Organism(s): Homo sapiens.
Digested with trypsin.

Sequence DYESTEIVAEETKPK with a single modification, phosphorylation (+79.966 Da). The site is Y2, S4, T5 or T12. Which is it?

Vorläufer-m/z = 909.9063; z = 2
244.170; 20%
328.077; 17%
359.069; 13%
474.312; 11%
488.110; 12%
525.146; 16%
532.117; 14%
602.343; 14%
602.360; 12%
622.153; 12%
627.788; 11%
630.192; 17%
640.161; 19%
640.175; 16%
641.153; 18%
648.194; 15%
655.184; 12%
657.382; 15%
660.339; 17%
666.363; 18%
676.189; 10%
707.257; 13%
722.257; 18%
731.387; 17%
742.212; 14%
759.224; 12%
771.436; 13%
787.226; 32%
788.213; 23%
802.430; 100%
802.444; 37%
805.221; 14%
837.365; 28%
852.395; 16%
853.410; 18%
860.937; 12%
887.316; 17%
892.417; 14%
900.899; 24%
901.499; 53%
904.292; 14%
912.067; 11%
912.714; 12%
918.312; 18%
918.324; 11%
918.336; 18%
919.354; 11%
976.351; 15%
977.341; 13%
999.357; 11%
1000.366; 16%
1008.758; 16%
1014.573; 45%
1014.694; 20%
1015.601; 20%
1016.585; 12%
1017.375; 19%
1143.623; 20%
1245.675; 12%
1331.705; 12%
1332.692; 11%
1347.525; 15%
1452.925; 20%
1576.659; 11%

Ion(s) b2 at 359.069, b3 at 488.110 and y12^2+ at 666.363: match for Y2, no match for S4. For b2 at 359.069, b3 at 488.110 and y12^2+ at 666.363, Y2 gives a match and placement on T5 gives none. Localization to Y2 is in line with y7 at 802.430, y8 at 901.499 and y9 at 1014.573; localization to T12 is not. Site: Y2. Peptide: DY[Phospho]ESTEIVAEETKPK.

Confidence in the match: confident
Explained peaks:
ion	m/z
y2	244.17
b2	359.07
b3	488.11
y5	602.34
a5	648.19
y12^2+	666.36
b5	676.19
y6	731.39
b6-H2O	787.23
y7	802.43
b6	805.22
y14^2+	852.40
prec-H2O^2+	900.90
y8	901.50
b7	918.31
b8-H2O	999.36
y9	1014.57
b8	1017.38
y10	1143.62
y12	1331.71